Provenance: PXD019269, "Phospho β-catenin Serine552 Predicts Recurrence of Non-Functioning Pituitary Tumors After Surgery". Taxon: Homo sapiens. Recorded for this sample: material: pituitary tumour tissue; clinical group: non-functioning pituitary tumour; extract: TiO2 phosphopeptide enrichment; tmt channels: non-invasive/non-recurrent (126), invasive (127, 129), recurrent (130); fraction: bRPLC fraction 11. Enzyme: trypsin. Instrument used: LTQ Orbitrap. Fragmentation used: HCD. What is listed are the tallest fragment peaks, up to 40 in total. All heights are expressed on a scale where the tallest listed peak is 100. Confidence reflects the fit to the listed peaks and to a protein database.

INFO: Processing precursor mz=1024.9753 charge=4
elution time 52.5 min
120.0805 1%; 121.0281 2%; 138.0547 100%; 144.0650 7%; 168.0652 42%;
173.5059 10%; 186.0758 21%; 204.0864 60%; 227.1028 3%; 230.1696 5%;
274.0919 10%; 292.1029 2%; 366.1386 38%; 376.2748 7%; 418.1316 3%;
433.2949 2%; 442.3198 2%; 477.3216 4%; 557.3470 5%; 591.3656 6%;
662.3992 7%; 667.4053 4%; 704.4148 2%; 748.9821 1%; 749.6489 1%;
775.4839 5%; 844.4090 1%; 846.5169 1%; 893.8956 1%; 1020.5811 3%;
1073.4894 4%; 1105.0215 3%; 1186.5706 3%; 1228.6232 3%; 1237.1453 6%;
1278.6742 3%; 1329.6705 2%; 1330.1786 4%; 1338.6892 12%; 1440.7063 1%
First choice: (+229.16)-VIDFNC(+57.02)TTSSVSSALANTK(+229.16) with an N-glycan of about 1623 Da, composition not settled, taking the precursor as the M+1 isotope peak (very likely)
Ions assigned:
m/z 120.0805: F immonium
m/z 138.0547: HexNAc fragment oxonium
m/z 144.0650: HexNAc fragment oxonium
m/z 168.0652: HexNAc-2H2O oxonium
m/z 186.0758: HexNAc-H2O oxonium
m/z 204.0864: HexNAc oxonium
m/z 230.1696: whole tag
m/z 366.1386: HexHexNAc oxonium
m/z 376.2748: y1
m/z 442.3198: b2
m/z 477.3216: y2
m/z 557.3470: b3
m/z 591.3656: y3
m/z 662.3992: y4
m/z 704.4148: b4
m/z 775.4839: y5
m/z 846.5169: y6
m/z 1020.5811: y8
m/z 1237.1453: Y0 2+
m/z 1338.6892: Y1 2+